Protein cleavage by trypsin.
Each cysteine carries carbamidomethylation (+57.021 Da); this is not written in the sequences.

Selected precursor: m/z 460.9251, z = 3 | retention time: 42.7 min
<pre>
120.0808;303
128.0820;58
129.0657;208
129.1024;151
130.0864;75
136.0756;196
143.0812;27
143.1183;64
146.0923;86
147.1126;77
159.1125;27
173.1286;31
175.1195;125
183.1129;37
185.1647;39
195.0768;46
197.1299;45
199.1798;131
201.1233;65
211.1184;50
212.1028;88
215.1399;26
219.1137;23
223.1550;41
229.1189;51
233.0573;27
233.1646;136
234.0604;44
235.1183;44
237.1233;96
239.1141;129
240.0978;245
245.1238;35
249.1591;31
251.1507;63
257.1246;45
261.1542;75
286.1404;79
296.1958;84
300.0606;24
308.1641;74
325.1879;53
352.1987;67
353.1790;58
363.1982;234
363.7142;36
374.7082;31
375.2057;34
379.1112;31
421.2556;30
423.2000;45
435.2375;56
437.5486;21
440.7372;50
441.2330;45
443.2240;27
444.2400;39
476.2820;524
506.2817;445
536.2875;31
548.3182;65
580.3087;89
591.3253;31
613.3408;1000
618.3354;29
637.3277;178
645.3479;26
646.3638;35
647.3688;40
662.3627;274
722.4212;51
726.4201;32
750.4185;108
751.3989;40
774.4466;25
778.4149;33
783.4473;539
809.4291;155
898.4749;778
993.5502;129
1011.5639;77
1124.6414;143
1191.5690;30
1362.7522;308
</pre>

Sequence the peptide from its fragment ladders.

Given a precursor m/z of 460.9251 and a charge of 3+, the neutral mass equals 1379.753 Da.

y ladder, starting at 19.018 for water plus a proton, read from the C-terminus:
y1 175.1195: +156.1017 = R
y3 363.1982: +188.0787 = maybe G + M, or S + T; order not shown
y4 476.2820: +113.0838 = L/I
y5 613.3408: +137.0588 = H
y6 726.4201: +113.0793 = L/I
y7 783.4473: +57.0272 = G
y8 898.4749: +115.0276 = D
y9 1011.5639: +113.0890 = L/I
y10 1124.6414: +113.0775 = L/I
Remaining mass between the last y ion and MH+: 256.12 = maybe Q + Q

So far the sequence reads (256.12 Da)LLDGLHL(188.0787 Da)R, with masses in place of the unread parts. Read L as L or I.

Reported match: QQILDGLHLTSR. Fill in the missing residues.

256.12: QQ, 256.117 by calculation
188.0787: TS, 188.080 by calculation
Calculated mass 1379.752 Da; observed 1379.753 Da.

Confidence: near certain, 99%
Assigned peaks: y1+ at 175.1195, y3+ at 363.1982, y4+ at 476.2820, y5+ at 613.3408, y6+ at 726.4201, y6++ at 363.7142, y7+ at 783.4473, y8+ at 898.4749, y9+ at 1011.5639, y9++ at 506.2817, y10+ at 1124.6414, b2+ at 257.1246, y2-NH3+ at 245.1238, y8-H2O++ at 440.7372, y9-H2O+ at 993.5502, y11-NH3++ at 618.3354, b2-H2O+ at 239.1141, b2-NH3+ at 240.0978, b3-H2O+ at 352.1987, b3-NH3+ at 353.1790, b5-H2O+ at 580.3087, b6-H2O+ at 637.3277, b7-H2O+ at 750.4185, b7-NH3+ at 751.3989, b8-H2O++ at 444.2400, internal LT-H2O at 197.1299, internal LD-CO at 201.1233, internal LT at 215.1399, internal LH-CO at 223.1550, internal LD at 229.1189, internal LH at 251.1507, internal LDG at 286.1404, internal GLHL at 421.2556, internal DGLH at 423.2000